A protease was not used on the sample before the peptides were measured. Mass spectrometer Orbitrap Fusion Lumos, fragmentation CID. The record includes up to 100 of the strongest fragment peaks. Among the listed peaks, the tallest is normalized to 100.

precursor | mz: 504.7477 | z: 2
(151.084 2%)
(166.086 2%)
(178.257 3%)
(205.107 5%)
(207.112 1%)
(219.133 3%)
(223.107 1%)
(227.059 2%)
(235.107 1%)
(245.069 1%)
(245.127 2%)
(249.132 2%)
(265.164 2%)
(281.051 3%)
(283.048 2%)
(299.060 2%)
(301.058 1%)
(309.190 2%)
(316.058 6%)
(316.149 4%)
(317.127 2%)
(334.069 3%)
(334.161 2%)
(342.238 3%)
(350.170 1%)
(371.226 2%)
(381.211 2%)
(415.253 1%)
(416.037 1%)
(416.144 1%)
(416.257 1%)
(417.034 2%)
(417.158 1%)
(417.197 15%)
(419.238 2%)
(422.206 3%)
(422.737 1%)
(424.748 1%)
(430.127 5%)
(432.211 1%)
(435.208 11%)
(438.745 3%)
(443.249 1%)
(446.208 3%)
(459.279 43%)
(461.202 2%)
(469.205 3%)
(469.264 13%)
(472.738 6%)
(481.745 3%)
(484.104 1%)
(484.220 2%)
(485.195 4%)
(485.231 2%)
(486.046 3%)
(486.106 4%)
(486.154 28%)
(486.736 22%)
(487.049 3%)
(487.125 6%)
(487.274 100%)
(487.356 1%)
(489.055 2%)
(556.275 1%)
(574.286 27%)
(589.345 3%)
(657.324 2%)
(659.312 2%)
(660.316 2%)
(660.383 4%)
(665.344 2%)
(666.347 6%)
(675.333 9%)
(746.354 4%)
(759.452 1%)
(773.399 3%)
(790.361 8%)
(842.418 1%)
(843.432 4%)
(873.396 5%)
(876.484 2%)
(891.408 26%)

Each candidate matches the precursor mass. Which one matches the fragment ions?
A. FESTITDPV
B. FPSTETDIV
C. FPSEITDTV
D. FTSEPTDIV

Choice C, FPSEITDTV. Per candidate, the matched b and y ions number 1 for A, 2 for B, 9 for C and 1 for D.

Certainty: secure
Ion assignments: b_5 at 574.286 | b_8 at 891.408 | y_4-H2O at 417.197 | y_4 at 435.208 | b_6 at 675.333 | b_7 at 790.361 | b_8-H2O at 873.396 | y_3-H2O at 316.149 | y_7-H2O at 746.354 | y_2 at 219.133 | y_3 at 334.161 | b_6-H2O at 657.324 | b_2 at 245.127 | b_4 at 461.202 | b_5-H2O at 556.275